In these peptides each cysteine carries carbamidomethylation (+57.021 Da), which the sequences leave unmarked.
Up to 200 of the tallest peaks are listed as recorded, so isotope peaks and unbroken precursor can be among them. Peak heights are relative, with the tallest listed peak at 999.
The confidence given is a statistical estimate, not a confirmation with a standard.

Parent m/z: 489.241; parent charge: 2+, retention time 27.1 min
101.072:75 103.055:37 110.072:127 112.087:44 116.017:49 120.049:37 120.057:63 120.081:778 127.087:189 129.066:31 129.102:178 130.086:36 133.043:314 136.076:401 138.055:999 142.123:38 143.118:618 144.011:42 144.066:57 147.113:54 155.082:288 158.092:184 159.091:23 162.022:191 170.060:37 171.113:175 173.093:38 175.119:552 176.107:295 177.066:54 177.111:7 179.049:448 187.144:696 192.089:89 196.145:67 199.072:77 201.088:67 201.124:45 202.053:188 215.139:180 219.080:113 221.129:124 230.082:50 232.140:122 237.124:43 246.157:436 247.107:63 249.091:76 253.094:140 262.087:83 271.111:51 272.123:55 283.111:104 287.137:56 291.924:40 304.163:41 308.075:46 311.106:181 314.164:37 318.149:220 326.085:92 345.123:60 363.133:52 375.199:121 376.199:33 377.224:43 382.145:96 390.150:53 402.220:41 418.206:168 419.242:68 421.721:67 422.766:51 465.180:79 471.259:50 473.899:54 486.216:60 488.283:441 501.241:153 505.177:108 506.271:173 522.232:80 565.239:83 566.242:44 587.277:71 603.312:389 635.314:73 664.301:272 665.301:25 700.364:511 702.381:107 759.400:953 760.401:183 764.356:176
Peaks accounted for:
y7+ 759.400
y1+ 175.119
y5+ 603.312
b2-CH4SO+ 155.082
y1-NH3+ 158.092
y7+ isotope 760.401
y3+ 375.199
b2+ 219.080
y6+ 702.381
y2-NH3+ 287.137
y4-NH3+ 471.259
imm R-NH3 112.087
y2+ 304.163
y3+ isotope 376.199
Top candidate: AM(ox)GVDLAER [high]
Modified residues: oxidation on M2 | Elemental formula: C39H68N12O15S | Calculated mass: 976.4648 Da | Cleavages seen: 6 of 8 | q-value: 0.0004

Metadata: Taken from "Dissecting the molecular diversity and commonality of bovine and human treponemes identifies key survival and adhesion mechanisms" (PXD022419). Sample conditions: organism: Treponema pedis; material: cell pellet. The digestion used trypsin. Acquired on Q Exactive.